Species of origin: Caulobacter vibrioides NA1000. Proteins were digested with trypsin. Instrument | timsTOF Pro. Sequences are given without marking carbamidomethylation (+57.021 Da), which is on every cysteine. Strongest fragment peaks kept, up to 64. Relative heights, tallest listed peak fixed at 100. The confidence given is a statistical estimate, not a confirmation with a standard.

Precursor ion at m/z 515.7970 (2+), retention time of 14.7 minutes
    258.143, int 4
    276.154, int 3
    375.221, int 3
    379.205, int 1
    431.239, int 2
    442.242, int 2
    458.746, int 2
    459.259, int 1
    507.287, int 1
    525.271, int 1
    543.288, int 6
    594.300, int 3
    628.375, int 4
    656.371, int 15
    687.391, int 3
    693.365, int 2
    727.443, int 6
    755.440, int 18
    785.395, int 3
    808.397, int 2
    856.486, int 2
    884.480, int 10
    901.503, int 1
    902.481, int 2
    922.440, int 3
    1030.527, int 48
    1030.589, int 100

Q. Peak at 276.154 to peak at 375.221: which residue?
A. The separation is 99.067, consistent with valine (V) at residue mass 99.068.

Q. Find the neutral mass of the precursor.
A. Result 1029.579 Da; calc: (m/z − 1.00728) × 2.

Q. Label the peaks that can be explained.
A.
276.15 → y_2
375.22 → y_3
442.24 → b_4
543.29 → b_5
656.37 → b_6
755.44 → b_7
884.48 → b_8
258.14 → y_2-H2O
525.27 → b_5-H2O
628.38 → a_6
727.44 → a_7
856.49 → a_8
507.29 → precursor-NH3 2+
1030.59 → precursor

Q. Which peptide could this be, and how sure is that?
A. GRVETIVEK
Chance of being right: 99%
Next best: -

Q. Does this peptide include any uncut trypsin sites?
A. 1 found, after R2.

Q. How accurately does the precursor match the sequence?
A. m/z (calc) = 515.7982; error = -2.3 ppm.

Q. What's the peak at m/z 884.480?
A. The ion b_8 accounts for m/z 884.480: the first 8 residues (GRVETIVE), charge 1+.

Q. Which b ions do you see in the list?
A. b4, b5, b6, b7 and b8.